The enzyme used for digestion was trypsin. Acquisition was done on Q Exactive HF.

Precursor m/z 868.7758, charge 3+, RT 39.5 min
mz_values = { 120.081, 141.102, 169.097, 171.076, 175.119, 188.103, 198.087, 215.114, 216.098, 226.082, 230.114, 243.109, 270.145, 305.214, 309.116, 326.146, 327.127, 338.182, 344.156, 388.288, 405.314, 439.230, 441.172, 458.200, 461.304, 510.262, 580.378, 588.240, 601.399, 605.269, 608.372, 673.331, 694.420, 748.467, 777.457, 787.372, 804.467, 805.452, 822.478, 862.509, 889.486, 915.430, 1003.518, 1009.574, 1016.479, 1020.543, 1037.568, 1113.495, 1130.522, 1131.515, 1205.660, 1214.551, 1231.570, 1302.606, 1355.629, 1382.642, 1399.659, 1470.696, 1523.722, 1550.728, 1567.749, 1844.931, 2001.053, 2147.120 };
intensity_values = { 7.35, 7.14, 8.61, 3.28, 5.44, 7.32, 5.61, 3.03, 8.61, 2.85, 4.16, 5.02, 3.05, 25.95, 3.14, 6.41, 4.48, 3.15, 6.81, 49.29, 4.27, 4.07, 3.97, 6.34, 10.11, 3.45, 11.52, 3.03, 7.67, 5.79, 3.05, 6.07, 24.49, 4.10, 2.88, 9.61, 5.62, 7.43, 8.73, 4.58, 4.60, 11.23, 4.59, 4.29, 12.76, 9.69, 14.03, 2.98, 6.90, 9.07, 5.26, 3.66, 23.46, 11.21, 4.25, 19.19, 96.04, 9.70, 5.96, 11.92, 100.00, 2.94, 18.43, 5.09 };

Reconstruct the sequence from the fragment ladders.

A neutral mass of 2603.306 Da follows from the precursor at m/z 868.7758 with charge 3+.

Here is the y series, read from the C-terminus and starting from water plus a proton (19.018):
y1 175.119: +156.101 = R
y2 338.182: +163.063 = Y
y3 439.230: +101.048 = T
y4 510.262: +71.032 = A
y5 673.331: +163.069 = Y
y6 787.372: +114.041 = N
y7 915.430: +128.058 = Q
y8 1016.479: +101.049 = T
y9 1130.522: +114.043 = N
y10 1231.570: +101.048 = T
y11 1302.606: +71.036 = A
y12 1399.659: +97.053 = P
y13 1470.696: +71.037 = A
y14 1567.749: +97.053 = P
y16 2147.120: +579.371 = a gap, perhaps F + K(+304.21)
Subtracting the last y ion from MH+: 457.19 = unidentified residues

b series, read from the N-terminus, starting from a proton (1.007):
b2 216.098: +215.091 = a gap, perhaps N + T, or Q + S
b3 344.156: +128.058 = Q
b4 458.200: +114.044 = N
b5 605.269: +147.069 = F
b6 1037.568: +432.299 = K(+304.21)
b8 1205.660: +168.092 = a gap, perhaps A + P

So far the sequence reads [215.091 Da]QNFK[TMTpro]PAPATNTQNYATYR, with masses in place of the unread parts.

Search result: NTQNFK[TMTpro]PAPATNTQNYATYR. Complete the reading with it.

- NT: calculated 215.091, observed 215.091
The peptide's calculated mass is 2603.305 Da.

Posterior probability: 99%
Fragment annotation:
F immonium	120.081
int PA-CO	141.102
int PA	169.097
y1	175.119
a2	188.103
b2-H2O	198.087
int QN-CO	215.114
b2	216.098
int TQ	230.114
int QN	243.109
int PAT	270.145
cleaved tag	305.214
b3-H2O	326.146
b3-NH3	327.127
y2	338.182
b3	344.156
y3	439.230
b4-NH3	441.172
b4	458.200
y4	510.262
int FK[TMTpro]	580.378
b5-NH3	588.240
int K[TMTpro]PA	601.399
b5	605.269
y5	673.331
int NFK[TMTpro]	694.420
int FK[TMTpro]PA	748.467
y6	787.372
int QNFK[TMTpro]	822.478
y7	915.430
a6	1009.574
y8	1016.479
b6-NH3	1020.543
b6	1037.568
y9-NH3	1113.495
y9	1130.522
b8	1205.660
y10-NH3	1214.551
y10	1231.570
y11	1302.606
y12-NH3	1382.642
y12	1399.659
y13	1470.696
y14-NH3	1550.728
y14	1567.749
y16	2147.120